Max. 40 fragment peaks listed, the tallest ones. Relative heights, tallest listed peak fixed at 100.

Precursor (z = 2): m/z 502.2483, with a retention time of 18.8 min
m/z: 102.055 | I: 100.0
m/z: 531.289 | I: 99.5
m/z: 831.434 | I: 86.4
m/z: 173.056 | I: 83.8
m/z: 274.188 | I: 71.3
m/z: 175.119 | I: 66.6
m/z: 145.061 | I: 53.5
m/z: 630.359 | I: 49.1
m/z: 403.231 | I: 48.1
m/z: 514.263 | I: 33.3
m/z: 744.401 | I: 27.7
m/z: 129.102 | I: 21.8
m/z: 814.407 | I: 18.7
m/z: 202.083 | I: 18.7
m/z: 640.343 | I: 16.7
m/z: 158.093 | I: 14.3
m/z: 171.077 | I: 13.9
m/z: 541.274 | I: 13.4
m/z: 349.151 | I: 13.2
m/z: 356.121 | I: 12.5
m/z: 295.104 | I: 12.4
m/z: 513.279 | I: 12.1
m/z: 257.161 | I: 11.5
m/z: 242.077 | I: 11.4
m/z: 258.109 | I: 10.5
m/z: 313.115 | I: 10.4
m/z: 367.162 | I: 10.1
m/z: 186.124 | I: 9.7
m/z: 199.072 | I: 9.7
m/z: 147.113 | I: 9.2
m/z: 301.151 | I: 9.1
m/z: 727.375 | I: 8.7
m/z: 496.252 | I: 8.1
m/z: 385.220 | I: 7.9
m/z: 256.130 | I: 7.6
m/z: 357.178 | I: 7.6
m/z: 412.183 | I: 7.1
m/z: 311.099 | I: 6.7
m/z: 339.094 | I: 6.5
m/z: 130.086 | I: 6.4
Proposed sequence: [+43.0058]-ESNVQEVR
ID confidence: 99%
Mods: carbamylation on the N-terminus
Calculated monoisotopic mass: 1002.4730 Da
Mass error: +9.0 ppm
Share of listed intensity explained: 82%
Annotated peaks:
m/z: 102.055 | I: 100.0 = imm E
m/z: 531.289 | I: 99.5 = y4
m/z: 831.434 | I: 86.4 = y7
m/z: 173.056 | I: 83.8 = b1
m/z: 274.188 | I: 71.3 = y2
m/z: 175.119 | I: 66.6 = y1
m/z: 145.061 | I: 53.5 = a1
m/z: 630.359 | I: 49.1 = y5
m/z: 403.231 | I: 48.1 = y3
m/z: 514.263 | I: 33.3 = y4-NH3
m/z: 744.401 | I: 27.7 = y6
m/z: 129.102 | I: 21.8 = none
m/z: 814.407 | I: 18.7 = y7-NH3
m/z: 202.083 | I: 18.7 = internal SN
m/z: 640.343 | I: 16.7 = none
m/z: 158.093 | I: 14.3 = y1-NH3
m/z: 171.077 | I: 13.9 = none
m/z: 541.274 | I: 13.4 = none
m/z: 349.151 | I: 13.2 = none
m/z: 356.121 | I: 12.5 = b3-H2O
m/z: 295.104 | I: 12.4 = none
m/z: 513.279 | I: 12.1 = y4-H2O
m/z: 257.161 | I: 11.5 = y2-NH3
m/z: 242.077 | I: 11.4 = b2-H2O
m/z: 258.109 | I: 10.5 = internal QE
m/z: 313.115 | I: 10.4 = none
m/z: 367.162 | I: 10.1 = none
m/z: 186.124 | I: 9.7 = none
m/z: 199.072 | I: 9.7 = none
m/z: 147.113 | I: 9.2 = none
m/z: 301.151 | I: 9.1 = internal SNV
m/z: 727.375 | I: 8.7 = y6-NH3
m/z: 496.252 | I: 8.1 = none
m/z: 385.220 | I: 7.9 = y3-H2O
m/z: 256.130 | I: 7.6 = none
m/z: 357.178 | I: 7.6 = internal VQE
m/z: 412.183 | I: 7.1 = none
m/z: 311.099 | I: 6.7 = none
m/z: 339.094 | I: 6.5 = none
m/z: 130.086 | I: 6.4 = none

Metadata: Organism: Homo sapiens. Sample details: clinical group: histologically normal; time: adult; material: CD4+ T cells; extract: basic reversed-phase peptide fractionation; method: basic reversed-phase fractionation, LTQ Orbitrap Velos; fraction: 13. The sample was digested using trypsin. Precursors were fragmented using HCD.